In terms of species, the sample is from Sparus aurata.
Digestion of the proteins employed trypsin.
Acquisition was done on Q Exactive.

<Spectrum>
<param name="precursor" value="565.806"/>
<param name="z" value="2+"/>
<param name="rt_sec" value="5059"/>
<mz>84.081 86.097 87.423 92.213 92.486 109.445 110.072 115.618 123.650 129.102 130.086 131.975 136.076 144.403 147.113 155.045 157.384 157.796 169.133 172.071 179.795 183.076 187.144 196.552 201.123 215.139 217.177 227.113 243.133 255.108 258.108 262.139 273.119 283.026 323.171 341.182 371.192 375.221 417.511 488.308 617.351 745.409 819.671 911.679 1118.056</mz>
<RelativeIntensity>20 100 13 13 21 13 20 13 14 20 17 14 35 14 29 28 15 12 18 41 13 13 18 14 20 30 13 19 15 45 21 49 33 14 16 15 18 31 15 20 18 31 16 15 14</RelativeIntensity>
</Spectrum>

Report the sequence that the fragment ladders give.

A neutral mass of 1129.597 Da follows from the precursor at m/z 565.806 with charge 2+.

y ladder, starting at 19.018 for water plus a proton, read from the C-terminus:
y1 147.113: +128.095 = K
y2 262.139: +115.026 = D
y3 375.221: +113.082 = L/I
y4 488.308: +113.087 = L/I
y5 617.351: +129.043 = E
y6 745.409: +128.058 = Q
Subtracting the last y ion from MH+: 385.20 = a gap of unknown composition

b series (read from the N-terminus; start 1.007, a proton):
b2 172.071: +171.064 = possibly G + N (order not shown)
b3 273.119: +101.048 = T

Across the two ladders, b 273.119 to the complement of y 745.409: 113.08 = L/I

Partial sequence: [gap 171.064]TLQELLDK. Mass does not tell L from I, so L stands for either.

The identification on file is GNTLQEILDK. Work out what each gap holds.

GN weighs 171.064, for the gap of 171.064.
Its calculated mass is 1129.598 Da, and the precursor gives 1129.597.

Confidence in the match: 99%
Peak identities: immonium L/I at 86.097; y2 at 262.139; b3-18 at 255.108; b2 at 172.071; b3 at 273.119; y3 at 375.221; y6 at 745.409; internal TL at 215.139; y1 at 147.113; b2-17 at 155.045; internal QE at 258.108; y1-18 at 129.102; y4 at 488.308; immonium K-17 at 84.081; internal TL-28 at 187.144; internal LQE at 371.192; y5 at 617.351; y1-17 at 130.086; internal EI at 243.133